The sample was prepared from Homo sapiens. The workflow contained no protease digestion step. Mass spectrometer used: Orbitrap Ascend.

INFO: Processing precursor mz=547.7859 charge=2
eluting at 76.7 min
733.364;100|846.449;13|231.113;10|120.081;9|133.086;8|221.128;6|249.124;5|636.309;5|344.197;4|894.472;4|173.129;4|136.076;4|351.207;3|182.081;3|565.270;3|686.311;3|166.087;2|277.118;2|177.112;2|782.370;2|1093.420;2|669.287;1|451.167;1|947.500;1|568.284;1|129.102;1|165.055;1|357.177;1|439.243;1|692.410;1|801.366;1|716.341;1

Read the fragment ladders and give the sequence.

Precursor m/z = 547.7859, charge = 2+, neutral mass = 1093.557 Da.

y ladder as read from the C-terminus, with water plus a proton (19.018) as the base:
y1 166.087: +147.069 = F
y? 565.270: +399.183 = a gap, not read here
y? 636.309: +71.039 = A
y? 733.364: +97.055 = P
y? 846.449: +113.085 = L/I
y? 947.500: +101.051 = T
Gap between the last y ion and the whole peptide (MH+): 147.06 = F

These singly charged ions give only part of the sequence: FTLPA[gap 399.183]F. Any L could be I.

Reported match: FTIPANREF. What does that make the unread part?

NRE accounts for the 399.183 gap (calc. 399.187).
Its calculated mass is 1093.556 Da, and the precursor gives 1093.557.

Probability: 0.99
Peak assignments: y1 (166.09), y4 (565.27), y5 (636.31), y6 (733.36), y7 (846.45), y8 (947.50), b2 (249.12), y2-H2O (277.12), y6-NH3 (716.34), b2-H2O (231.11), b3-H2O (344.20), a2 (221.13), int. PANR (439.24), int. PANRE (568.28), imm(F) (120.08)